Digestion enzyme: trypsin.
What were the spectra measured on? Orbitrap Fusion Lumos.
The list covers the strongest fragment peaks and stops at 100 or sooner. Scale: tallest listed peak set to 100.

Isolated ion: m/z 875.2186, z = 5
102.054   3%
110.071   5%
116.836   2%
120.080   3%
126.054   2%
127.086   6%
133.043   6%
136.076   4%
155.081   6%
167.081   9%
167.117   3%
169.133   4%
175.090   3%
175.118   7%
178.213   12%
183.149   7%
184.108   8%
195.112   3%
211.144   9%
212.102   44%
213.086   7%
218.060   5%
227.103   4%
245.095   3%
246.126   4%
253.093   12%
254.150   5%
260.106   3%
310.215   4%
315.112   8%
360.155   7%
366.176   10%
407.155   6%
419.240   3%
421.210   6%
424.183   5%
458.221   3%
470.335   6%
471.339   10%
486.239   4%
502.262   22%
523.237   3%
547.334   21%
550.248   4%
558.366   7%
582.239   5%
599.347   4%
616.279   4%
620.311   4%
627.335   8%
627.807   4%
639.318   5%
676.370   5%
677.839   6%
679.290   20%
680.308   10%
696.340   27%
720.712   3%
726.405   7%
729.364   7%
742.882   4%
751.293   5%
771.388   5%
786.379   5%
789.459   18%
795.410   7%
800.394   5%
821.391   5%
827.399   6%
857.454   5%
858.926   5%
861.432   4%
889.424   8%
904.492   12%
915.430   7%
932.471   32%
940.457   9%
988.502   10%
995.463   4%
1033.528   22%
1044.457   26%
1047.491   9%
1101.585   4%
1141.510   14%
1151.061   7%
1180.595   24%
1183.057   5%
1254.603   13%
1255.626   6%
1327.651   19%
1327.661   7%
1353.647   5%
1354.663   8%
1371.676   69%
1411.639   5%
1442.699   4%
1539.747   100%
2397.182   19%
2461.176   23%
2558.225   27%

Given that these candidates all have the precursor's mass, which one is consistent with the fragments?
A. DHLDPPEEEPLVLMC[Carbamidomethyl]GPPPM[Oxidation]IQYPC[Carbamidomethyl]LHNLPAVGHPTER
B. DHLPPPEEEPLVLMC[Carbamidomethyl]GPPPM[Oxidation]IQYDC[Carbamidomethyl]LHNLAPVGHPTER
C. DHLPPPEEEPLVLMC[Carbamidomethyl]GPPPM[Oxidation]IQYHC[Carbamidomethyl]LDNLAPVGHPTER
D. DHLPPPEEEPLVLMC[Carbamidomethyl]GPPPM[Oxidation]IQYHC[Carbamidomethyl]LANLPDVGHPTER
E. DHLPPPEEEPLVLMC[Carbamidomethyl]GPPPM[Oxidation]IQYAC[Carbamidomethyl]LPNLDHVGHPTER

DHLPPPEEEPLVLMC[Carbamidomethyl]GPPPM[Oxidation]IQYAC[Carbamidomethyl]LPNLDHVGHPTER, labeled E.

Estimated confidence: 85%
Runners-up: DHLPPPEEEPLVLM[Oxidation]C[Carbamidomethyl]GPPPMIQYAC[Carbamidomethyl]LPNLDHVGHPTER (10%)
Assigned peaks, taking the likeliest candidate: 102.054 is Imm-E | 110.071 is Imm-H | 133.043 is Imm-C(cam) | 136.076 is Imm-Y | 175.118 is y1 | 253.093 is b2 | 315.112 is int. C[Carbamidomethyl]GP | 366.176 is b3 | 421.210 is int. PPPE | 458.221 is b8 2+ | 486.239 is int. PM[Oxidation]IQ | 502.262 is y4 | 550.248 is int. PPPEE | 582.239 is int. PPEEE | 627.807 is b11 2+ | 639.318 is y5 | 677.839 is y12-NH3 2+ | 679.290 is int. PPPEEE | 696.340 is y6 | 742.882 is y13 2+ | 786.379 is b7 | 795.410 is y7 | 915.430 is b8 | 932.471 is y8 | 995.463 is y17-NH3 2+ | 1044.457 is b9 | 1047.491 is y9 | 1141.510 is b10 | 1254.603 is b11 | 1353.647 is b12 | 1354.663 is y12-NH3 | 1371.676 is y12 | 2397.182 is y21-CH4SO | 2461.176 is y21 | 2558.225 is y22